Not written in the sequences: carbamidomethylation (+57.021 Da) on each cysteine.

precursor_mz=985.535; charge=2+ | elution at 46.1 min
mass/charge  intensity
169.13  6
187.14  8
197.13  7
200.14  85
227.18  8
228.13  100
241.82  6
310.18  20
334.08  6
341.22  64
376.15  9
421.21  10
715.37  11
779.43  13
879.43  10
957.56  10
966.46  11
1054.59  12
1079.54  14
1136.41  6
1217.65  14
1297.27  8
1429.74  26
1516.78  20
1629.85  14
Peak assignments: 310.18: y2, 779.43: y6, 1054.59: y8, 1217.65: y9, 1429.74: y11, 715.37: y11^2, 1516.78: y12, 1629.85: y13, 228.13: b2, 341.22: b3, 421.21: y3-NH3, 200.14: a2, 227.18: internal II, 376.15: internal PDY
Candidate sequences:
- NIILSPDYFKDLLQYK: 99%
Mods: none
Molecular formula: C94H144N20O26
Backbone bonds with an ion: 8 of 15
Protein: Peptidase T (pepT, A5FHU2)
Order taken from the database: N1-I2, P6-D7, F9-K10, D11-Q14, Y15-K16

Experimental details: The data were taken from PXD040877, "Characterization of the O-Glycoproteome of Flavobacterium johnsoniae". Sample species: Flavobacterium johnsoniae UW101. Conditions of this sample: strain: UW101; extract: SDS-PAGE gel bands, trypsin digest. Digestion enzyme: trypsin. The mass spectrometer used for acquisition was Orbitrap Fusion Lumos.